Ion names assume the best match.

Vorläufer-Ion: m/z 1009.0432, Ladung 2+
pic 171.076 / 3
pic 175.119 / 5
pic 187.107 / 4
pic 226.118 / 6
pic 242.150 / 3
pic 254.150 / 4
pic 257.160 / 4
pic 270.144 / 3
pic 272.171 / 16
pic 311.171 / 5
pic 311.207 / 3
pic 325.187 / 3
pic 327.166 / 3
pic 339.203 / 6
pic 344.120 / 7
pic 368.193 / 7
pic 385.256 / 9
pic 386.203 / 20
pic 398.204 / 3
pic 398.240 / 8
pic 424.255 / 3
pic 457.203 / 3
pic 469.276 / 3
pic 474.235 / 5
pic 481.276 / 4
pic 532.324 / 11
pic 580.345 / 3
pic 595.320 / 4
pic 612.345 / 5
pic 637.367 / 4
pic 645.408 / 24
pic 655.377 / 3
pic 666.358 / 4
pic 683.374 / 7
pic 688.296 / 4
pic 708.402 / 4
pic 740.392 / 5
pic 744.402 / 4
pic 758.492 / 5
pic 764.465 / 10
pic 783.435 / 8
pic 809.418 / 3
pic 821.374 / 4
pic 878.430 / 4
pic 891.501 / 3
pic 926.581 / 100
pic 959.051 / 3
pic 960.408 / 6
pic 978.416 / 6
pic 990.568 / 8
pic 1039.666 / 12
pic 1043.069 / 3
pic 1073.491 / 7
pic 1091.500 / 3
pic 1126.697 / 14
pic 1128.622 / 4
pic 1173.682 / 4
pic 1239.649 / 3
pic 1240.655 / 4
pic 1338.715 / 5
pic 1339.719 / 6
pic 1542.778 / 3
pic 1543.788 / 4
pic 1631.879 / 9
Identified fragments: 175.119 [y(1)+ +R], 272.171 [y(2)+ +P], 385.256 [y(3)+ +L], 532.324 [y(4)+ +F], 645.408 [y(5)+ +L], 758.492 [y(6)+ +I], 926.581 [y(8)+ +PA], 1039.666 [y(9)+ +I], 1126.697 [y(10)+ +S], 1631.879 [y(15)+], 257.160 [b(2)+ +KQ], 386.203 [b(3)+ +E], 683.374 [b(6)+ +PSL], 740.392 [b(7)+ +G], 978.416 [b(9)+ +C[+47.9847]S], 1091.500 [b(10)+ +I], 368.193 [b(3)-H2O+], 960.408 [b(9)-H2O+], 1073.491 [b(10)-H2O+], 655.377 [a(6)+]
Best hit: KQEPSLGC[+47.9847]SIPAILFLPR, good, 90%
Formula: C90H149N23O27S; Precursor mass error: +0.2 ppm; Bonds covered: 13 of 17; From protein: C-C motif chemokine 21 (CCL21, O00585); Organism: Homo sapiens; Order not shown by the fragments: K1-Q2, P4-L6, P11-A12

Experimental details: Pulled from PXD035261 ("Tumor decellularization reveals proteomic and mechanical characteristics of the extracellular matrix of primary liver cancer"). This one is from Homo sapiens. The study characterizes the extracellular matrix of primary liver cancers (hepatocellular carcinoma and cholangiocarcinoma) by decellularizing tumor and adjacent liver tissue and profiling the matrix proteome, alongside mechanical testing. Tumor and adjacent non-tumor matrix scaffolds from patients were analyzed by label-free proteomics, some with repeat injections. Proteins were subjected to digestion with trypsin. Tandem mass spectra were obtained on Orbitrap Fusion Lumos by means of HCD fragmentation.